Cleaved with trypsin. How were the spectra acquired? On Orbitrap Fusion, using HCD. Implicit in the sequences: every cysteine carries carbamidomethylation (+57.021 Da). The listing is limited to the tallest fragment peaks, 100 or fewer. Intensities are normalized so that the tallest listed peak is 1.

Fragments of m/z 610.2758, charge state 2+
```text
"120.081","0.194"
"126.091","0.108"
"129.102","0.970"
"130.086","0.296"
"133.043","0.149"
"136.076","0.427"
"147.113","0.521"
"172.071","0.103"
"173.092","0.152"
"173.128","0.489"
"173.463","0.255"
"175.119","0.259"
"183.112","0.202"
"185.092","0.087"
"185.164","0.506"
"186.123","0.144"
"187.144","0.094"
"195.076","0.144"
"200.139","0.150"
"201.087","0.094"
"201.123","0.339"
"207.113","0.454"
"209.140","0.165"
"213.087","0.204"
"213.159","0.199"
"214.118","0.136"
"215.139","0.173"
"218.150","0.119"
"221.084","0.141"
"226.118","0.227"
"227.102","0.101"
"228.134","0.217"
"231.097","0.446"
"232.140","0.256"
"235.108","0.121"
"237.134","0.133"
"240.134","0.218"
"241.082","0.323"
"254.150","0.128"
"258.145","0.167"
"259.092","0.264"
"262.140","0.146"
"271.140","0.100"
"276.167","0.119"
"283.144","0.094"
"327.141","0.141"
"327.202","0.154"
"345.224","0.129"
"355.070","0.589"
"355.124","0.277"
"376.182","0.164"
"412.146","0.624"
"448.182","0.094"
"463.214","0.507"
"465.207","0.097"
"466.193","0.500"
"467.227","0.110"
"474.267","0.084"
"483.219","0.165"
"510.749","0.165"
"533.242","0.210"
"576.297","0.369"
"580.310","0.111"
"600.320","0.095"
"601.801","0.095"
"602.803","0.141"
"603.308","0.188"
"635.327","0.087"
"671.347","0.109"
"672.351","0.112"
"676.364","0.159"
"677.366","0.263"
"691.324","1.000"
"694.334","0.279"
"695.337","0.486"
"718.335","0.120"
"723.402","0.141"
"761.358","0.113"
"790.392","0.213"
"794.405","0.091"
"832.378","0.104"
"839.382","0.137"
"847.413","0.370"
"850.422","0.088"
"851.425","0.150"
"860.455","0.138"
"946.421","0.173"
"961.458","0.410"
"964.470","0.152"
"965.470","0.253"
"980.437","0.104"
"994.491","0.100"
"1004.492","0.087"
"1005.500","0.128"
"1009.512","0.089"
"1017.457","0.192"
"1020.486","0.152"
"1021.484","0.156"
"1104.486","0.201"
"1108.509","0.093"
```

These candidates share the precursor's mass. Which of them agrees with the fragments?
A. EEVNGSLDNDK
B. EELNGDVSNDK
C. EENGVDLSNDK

Answer: C

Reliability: confident, 99%
Fragment annotation: 129.102 y1-H2O, 130.086 y1-NH3, 147.113 y1, 231.097 a2, 241.082 b2-H2O, 259.092 b2, 262.140 y2, 271.140 internal NGV, 355.124 b3-H2O, 376.182 y3, 412.146 b4-H2O, 463.214 y4, 576.297 y5, 691.324 y6, 790.392 y7, 847.413 y8, 961.458 y9